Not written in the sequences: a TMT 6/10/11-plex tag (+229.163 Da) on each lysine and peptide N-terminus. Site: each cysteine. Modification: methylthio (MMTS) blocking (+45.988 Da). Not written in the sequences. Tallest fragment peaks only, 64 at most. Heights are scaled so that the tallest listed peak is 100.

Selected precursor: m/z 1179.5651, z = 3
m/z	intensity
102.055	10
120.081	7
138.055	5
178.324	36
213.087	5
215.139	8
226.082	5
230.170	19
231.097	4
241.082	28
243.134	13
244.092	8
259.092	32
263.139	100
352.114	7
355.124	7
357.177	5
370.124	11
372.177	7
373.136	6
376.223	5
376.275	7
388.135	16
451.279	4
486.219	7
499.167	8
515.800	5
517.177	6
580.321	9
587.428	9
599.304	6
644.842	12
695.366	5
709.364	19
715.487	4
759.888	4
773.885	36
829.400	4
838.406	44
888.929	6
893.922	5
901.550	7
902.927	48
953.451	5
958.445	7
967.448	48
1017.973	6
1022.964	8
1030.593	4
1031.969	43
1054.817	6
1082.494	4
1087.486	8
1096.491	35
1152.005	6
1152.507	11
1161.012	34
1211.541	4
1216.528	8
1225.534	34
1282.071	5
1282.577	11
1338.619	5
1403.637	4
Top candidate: KQGEEEEEEEEEEEEEILEENLLPF
Confidence: confident
Other possibilities: -
Mods: only the fixed ones
Molecular formula: C146[13C]8H236N30[15N]2O62
Monoisotopic mass: 3535.6507 Da
Mass error: +6.4 ppm
Backbone bonds with an ion: 19 of 24
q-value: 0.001
Protein: Histidine-rich calcium-binding protein (Hrc, Q9WVE4)
Position in protein: 599-623
Peptide ends: one end was not made by the enzyme
Residues the ladder does not order: G3-E4, E19-L22, P24-F25
Fragment ions:
  102.055 E immonium
  120.081 F immonium
  215.139 int(EI-28)
  226.082 int(EN-18)
  230.170 whole tag
  231.097 int(EE-28)
  241.082 int(EE-18)
  243.134 int(EI)
  244.092 int(EN)
  259.092 int(EE)
  263.139 y2
  355.124 int(EEN-18)
  357.177 int(ENL)
  370.124 int(EEE-18)
  372.177 int(EEI)
  373.136 int(EEN)
  376.223 y3
  388.135 int(EEE)
  451.279 b4^2
  486.219 int(LEEN)
  515.800 b5^2
  517.177 int(EEEE)
  580.321 b6^2
  587.428 b1
  644.842 b7^2
  709.364 b8^2
  715.487 b2
  773.885 b9^2
  829.400 b10-18^2
  838.406 b10^2
  893.922 b11-18^2
  901.550 b4
  902.927 b11^2
  958.445 b12-18^2
  967.448 b12^2
  1022.964 b13-18^2
  1030.593 b5
  1031.969 b13^2
  1087.486 b14-18^2
  1096.491 b14^2
  1152.005 b15-18^2
  1152.507 b15-17^2
  1161.012 b15^2
  1216.528 b16-18^2
  1225.534 b16^2
  1282.071 b17^2
  1282.577 b17^2+i
  1338.619 b18^2

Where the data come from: Taxon: Mus musculus. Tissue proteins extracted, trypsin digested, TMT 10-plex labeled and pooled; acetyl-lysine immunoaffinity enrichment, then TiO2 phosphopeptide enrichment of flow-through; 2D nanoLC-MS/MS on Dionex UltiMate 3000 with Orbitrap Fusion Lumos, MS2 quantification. Recorded for this sample: strain: C57BL/6J; material: quadriceps muscle; extract: TiO2 phosphopeptide enrichment (acetyl-lysine flow-through); sex: male; mixed groups: young, aged, aged + Corylin, pooled reference. Cleavage enzyme: trypsin. Spectrometer: Orbitrap Fusion Lumos.